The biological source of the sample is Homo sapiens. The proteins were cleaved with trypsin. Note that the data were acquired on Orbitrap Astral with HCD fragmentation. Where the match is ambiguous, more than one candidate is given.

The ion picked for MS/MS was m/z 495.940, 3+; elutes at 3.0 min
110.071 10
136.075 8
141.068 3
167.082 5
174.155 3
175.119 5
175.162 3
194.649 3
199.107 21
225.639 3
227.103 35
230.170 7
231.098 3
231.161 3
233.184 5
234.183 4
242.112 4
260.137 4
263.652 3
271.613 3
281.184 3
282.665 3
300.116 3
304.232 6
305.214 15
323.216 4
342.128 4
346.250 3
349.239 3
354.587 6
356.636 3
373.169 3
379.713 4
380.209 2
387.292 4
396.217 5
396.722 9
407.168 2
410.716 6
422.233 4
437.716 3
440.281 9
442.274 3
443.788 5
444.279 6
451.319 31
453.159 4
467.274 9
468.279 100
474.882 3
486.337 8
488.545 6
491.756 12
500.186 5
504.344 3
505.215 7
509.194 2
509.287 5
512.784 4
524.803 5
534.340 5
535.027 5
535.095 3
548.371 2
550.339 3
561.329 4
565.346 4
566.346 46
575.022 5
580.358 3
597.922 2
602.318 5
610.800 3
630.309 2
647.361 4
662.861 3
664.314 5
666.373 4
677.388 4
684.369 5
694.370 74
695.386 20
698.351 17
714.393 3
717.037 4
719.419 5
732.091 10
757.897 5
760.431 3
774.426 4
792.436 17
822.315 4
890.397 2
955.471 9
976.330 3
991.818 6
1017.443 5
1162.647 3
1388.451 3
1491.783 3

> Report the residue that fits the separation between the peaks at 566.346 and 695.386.
The difference is 129.040, which corresponds to glutamate (E), residue mass 129.043.

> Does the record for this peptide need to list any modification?
Yes, it is modified: a TMTpro tag on the N-terminus and a TMTpro tag on K7.

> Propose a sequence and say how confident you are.
1. [TMTpro]-YPEPEDK[TMTpro] (prob. 95%)

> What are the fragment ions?
ion	m/z
y(1)	451.319
y(2)	566.346
y(3)	695.386
y(4)	792.436
y(4)^2	396.722
b(1)	468.279
b(3)	694.370
y(3)-H2O	677.388
y(4)-H2O	774.426
a(1)	440.281
a(3)	666.373
int PE-CO	199.107
int PE	227.103
int PED	342.128
imm Y	136.075
tag ion	305.214